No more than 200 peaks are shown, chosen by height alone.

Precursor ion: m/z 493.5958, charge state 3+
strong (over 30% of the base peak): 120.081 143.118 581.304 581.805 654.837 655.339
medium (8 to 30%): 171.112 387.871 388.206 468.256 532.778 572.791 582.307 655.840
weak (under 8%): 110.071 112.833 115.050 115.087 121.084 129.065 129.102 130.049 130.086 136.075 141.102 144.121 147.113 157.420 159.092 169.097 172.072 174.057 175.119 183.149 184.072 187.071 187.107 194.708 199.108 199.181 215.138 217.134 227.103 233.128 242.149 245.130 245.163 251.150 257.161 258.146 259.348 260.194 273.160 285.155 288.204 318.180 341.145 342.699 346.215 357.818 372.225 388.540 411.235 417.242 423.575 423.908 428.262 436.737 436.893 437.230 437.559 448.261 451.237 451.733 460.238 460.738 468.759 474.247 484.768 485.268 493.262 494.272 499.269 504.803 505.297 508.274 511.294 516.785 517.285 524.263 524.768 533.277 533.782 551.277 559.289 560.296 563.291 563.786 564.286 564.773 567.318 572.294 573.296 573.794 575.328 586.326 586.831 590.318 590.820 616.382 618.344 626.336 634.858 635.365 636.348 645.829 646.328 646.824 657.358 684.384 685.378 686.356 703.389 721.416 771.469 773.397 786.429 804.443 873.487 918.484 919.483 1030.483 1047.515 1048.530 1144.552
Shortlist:
1) GLFPENFTRRLE | 0.90
Theoretical neutral mass: 1477.7678 Da
Neutral mass: 1477.766 Da
Order taken from the database: G1-L2, F7-R9, R10-E12
Fragment annotation: 417.242 = y3, 411.235 = y6 2+, 468.256 = y7 2+, 532.778 = y8 2+, 581.304 = y9 2+, 387.871 = y9 3+, 654.837 = y10 2+, 436.893 = y10 3+, 171.112 = b2, 318.180 = b3, 130.049 = y1-H2O, 804.443 = y6-NH3, 918.484 = y7-NH3, 1047.515 = y8-NH3, 524.263 = y8-NH3 2+, 572.294 = y9-H2O 2+, 572.791 = y9-NH3 2+, 645.829 = y10-H2O 2+, 646.328 = y10-NH3 2+, 143.118 = a2, 199.108 = internal-PE-CO, 217.134 = internal-FP-CO, 227.103 = internal-PE, 245.130 = internal-FP, 341.145 = internal-PEN, 120.081 = imm(F), 121.084 = imm(F) isotope, 144.121 = a2 isotope, 388.206 = y9 3+ isotope, 388.540 = y9 3+ 2nd isotope, 468.759 = y7 2+ isotope, 524.768 = y8-NH3 2+ isotope, 533.277 = y8 2+ isotope, 533.782 = y8 2+ 2nd isotope, 573.296 = y9-NH3 2+ isotope, 573.794 = y9-NH3 2+ 2nd isotope, 581.805 = y9 2+ isotope, 582.307 = y9 2+ 2nd isotope, 646.824 = y10-NH3 2+ isotope, 655.339 = y10 2+ isotope, 655.840 = y10 2+ 2nd isotope, 919.483 = y7-NH3 isotope

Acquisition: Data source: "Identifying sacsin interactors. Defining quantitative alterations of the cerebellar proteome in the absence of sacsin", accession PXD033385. Organisms in this study: Homo sapiens and Mus musculus. Experimental condition: strain: C57BL/6; material: cerebellum; genotype: wild type; extract: whole tissue lysate (8 M urea); method: Orbitrap Exploris 480. Digestion was done with trypsin. Fragmentation | HCD.